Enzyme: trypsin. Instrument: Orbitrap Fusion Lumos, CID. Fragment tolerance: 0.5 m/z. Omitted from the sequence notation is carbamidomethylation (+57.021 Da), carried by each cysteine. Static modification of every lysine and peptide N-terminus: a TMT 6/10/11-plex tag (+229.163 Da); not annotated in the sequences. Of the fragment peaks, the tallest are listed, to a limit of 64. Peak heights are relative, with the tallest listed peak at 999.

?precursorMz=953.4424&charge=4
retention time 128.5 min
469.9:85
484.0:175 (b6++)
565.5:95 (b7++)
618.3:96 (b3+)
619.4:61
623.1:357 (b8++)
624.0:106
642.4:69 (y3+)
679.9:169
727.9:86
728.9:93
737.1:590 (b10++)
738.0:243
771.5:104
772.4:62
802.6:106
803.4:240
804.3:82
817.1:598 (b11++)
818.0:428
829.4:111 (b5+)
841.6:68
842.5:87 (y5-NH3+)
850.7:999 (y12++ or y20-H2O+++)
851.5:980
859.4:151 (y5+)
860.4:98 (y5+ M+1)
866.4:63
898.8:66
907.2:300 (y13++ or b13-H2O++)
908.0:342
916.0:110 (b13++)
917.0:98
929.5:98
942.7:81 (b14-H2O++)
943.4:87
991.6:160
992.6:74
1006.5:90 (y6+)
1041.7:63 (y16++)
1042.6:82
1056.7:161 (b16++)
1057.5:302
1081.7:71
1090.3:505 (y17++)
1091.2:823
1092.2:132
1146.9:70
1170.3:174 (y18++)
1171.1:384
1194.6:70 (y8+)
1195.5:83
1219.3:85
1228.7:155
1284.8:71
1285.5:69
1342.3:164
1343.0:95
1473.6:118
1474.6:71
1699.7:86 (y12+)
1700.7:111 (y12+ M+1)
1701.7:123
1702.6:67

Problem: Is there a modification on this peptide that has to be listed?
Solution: Negative.

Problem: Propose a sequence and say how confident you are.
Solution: EQMPNHYDLDCPTAPIPCTFSTFGCHEK (prob. 99%)

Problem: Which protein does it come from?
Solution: TNF receptor-associated factor 6 (TRAF6, Q9Y4K3), residues 225 to 252.

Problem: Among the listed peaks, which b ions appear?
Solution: b3, b5, b6, b7, b8, b10, b11, b13 and b16.